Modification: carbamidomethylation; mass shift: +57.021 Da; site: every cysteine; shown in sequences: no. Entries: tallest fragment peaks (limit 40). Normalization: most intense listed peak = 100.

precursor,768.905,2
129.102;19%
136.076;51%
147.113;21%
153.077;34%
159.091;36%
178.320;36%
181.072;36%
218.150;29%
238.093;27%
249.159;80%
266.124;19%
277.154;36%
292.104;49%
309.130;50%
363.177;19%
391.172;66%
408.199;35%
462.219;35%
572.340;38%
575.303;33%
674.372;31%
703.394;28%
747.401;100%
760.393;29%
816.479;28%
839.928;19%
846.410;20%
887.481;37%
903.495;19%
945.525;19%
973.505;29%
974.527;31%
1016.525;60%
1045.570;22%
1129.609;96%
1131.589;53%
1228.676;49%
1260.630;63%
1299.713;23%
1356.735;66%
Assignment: (+43.01)-HGAVLENVVIDEAK (90%)
Chemical formula: C66H109N19O23; Calculated mass: 1535.7944 Da; Explained intensity: 46%; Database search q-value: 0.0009; Measured neutral mass: 1535.795 Da; Order not shown by the fragments: N7-V8, D11-E12
Fragment assignments: y1 (147.113); y2 (218.150); y4 (462.219); y5 (575.303); y6 (674.372); y8 (887.481); y9 (1016.525); y10 (1129.609); y11 (1228.676); y12 (1299.713); y13 (1356.735); b1 (181.072); b2 (238.093); b3 (309.130); b4 (408.199); y1-H2O (129.102); b8-NH3 (846.410); a1 (153.077); precursor-NH3^2 (760.393)

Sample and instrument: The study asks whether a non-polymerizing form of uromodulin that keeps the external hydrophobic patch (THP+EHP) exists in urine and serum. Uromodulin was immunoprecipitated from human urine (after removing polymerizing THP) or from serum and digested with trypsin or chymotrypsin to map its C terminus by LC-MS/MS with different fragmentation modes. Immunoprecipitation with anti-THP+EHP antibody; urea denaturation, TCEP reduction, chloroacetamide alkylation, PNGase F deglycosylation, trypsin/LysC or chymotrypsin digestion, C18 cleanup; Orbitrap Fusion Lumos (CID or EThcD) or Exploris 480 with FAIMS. Sample details: organism: Homo sapiens; method: Orbitrap Fusion Lumos, trypsin digest, EThcD. Proteolysis was carried out with trypsin. Fragmentation method: HCD.